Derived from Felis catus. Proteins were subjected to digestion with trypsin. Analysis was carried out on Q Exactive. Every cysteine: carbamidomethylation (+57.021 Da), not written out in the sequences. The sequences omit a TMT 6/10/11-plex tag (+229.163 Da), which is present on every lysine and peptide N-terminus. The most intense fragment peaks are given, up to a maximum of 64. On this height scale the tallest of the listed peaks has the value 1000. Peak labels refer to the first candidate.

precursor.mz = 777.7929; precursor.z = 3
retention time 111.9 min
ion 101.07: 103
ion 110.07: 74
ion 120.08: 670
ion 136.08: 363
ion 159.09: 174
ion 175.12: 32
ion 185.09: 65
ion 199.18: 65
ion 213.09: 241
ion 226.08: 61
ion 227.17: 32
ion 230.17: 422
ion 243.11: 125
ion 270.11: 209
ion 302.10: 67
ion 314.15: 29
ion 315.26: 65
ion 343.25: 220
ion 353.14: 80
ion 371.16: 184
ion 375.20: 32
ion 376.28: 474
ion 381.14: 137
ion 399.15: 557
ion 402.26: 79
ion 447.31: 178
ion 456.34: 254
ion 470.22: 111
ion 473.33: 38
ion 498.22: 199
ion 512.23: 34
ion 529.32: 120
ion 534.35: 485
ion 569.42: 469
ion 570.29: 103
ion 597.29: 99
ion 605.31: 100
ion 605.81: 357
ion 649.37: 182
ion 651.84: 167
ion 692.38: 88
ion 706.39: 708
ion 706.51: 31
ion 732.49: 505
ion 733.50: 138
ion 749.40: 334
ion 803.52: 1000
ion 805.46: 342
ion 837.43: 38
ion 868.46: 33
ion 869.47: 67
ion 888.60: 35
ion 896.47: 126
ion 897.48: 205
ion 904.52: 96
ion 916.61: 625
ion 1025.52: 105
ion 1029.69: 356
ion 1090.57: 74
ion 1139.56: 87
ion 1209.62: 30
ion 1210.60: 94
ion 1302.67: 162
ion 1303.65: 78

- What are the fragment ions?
  y1 +K (376.28) | y2 +A (447.31) | y3 +S (534.35) | y4 +D (649.37) | y5 +G (706.39) | y6 +V (805.46) | y7 +V (904.52) | y11 (1302.67) | y11(2+) (651.84) | b1 +L (343.25) | b2 +L (456.34) | b3 +I (569.42) | b4 +Y (732.49) | b5 +A (803.52) | b6 +I (916.61) | b7 +L (1029.69) | a1 (315.26) | internal-PD-28 (185.09) | internal-LI-28 (199.18) | internal-PD (213.09) | internal-LI (227.17) | internal-PDG (270.11) | internal-DGE (302.10) | internal-PDGE (399.15) | internal-PDGEV (498.22) | internal-PDGEVV (597.29) | imm(Y) (136.08) | intact tag (230.17)

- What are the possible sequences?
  {"LLIYAILPDGEVVGDSAK": 0.99}